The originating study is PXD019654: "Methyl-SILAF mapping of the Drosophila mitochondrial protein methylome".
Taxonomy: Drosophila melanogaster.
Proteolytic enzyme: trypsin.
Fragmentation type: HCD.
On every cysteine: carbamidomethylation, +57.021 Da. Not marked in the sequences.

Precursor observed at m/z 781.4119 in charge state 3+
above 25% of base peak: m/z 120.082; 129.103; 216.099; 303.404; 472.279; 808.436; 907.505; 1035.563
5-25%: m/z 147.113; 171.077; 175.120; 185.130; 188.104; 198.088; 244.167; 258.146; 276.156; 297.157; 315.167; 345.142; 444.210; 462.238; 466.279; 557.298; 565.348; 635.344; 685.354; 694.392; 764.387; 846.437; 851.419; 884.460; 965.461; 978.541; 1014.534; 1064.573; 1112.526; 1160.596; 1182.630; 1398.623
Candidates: {"NTVFLKDLNDFGAVNEVYKR": "confident, 99%"}
Calculated mass: 2341.2066 Da
Matched intensity: 58%
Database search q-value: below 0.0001
Species: Drosophila melanogaster
Peak assignments: 175.120 is y1; 466.279 is y3; 565.348 is y4; 694.392 is y5; 808.436 is y6; 907.505 is y7; 978.541 is y8; 1035.563 is y9; 1182.630 is y10; 884.460 is y15(2+); 1014.534 is y17(2+); 216.099 is b2; 315.167 is b3; 462.238 is b4; 1160.596 is b10; 198.088 is b2-H2O; 297.157 is b3-H2O; 188.104 is a2; 120.082 is immonium F